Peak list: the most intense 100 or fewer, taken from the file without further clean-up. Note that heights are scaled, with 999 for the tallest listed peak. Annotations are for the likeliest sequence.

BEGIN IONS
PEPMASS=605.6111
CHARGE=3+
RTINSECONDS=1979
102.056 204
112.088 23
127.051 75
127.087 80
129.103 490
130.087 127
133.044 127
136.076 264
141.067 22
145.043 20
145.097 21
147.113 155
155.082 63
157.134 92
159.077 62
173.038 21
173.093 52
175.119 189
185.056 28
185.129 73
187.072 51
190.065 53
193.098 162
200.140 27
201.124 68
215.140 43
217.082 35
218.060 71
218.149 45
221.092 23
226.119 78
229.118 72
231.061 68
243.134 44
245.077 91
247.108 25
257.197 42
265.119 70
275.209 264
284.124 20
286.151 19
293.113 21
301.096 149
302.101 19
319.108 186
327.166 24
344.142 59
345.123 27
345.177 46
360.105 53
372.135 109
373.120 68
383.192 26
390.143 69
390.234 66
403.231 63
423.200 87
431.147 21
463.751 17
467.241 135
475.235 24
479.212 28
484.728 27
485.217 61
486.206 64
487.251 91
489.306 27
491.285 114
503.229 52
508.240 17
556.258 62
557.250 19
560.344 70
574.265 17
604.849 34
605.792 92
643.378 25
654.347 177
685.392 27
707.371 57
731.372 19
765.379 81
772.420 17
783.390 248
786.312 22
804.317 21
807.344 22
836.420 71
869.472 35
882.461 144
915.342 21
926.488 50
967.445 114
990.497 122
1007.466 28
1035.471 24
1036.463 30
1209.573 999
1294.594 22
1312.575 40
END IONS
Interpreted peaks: y1 (147.11), y2 (275.21), y3 (390.23), y4 (491.29), y5 (654.35), y6 (783.39), y7 (882.46), y11 (1312.58), b2 (218.06), b3 (319.11), b4 (390.14), b5 (503.23), b6 (574.27), b8 (804.32), y1-H2O (129.10), y1-NH3 (130.09), y2-H2O (257.20), y6-H2O (765.38), y6-H2O^2+ (383.19), y11-H2O (1294.59), b3-H2O (301.10), b4-H2O (372.14), b5-H2O (485.22), b6-H2O (556.26), b8-H2O (786.31), b9-H2O (915.34), a1 (133.04), a2 (190.07), a5 (475.24), int(ADD) (302.10), int(TDK-H2O) (327.17), int(TDK) (345.18), int(DDE) (360.11), int(YTDK) (508.24), imm E (102.06), imm Y (136.08)
Sequence: C[Carbamidomethyl]GTALADDEVEYTDKK
Confidence in the match: very strong
Runners-up: none found
Modifications: carbamidomethylation on C1 | Share of listed intensity explained: 46% | Neutral mass: 1813.811 Da | Residues whose order the peaks leave open: C1-G2
Apparently also in the isolation window: GYGPEM[Oxidation]ATGLAK (2+), giving y2 (218.15), b2 (221.09), y5 (489.31), y6 (560.34), y7 (707.37), y8 (836.42), y10 (990.50)

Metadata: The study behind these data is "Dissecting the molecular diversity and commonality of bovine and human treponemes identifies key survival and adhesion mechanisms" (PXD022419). Recorded for this sample: material: cell pellet. Proteins were proteolysed with trypsin. Recorded on Q Exactive.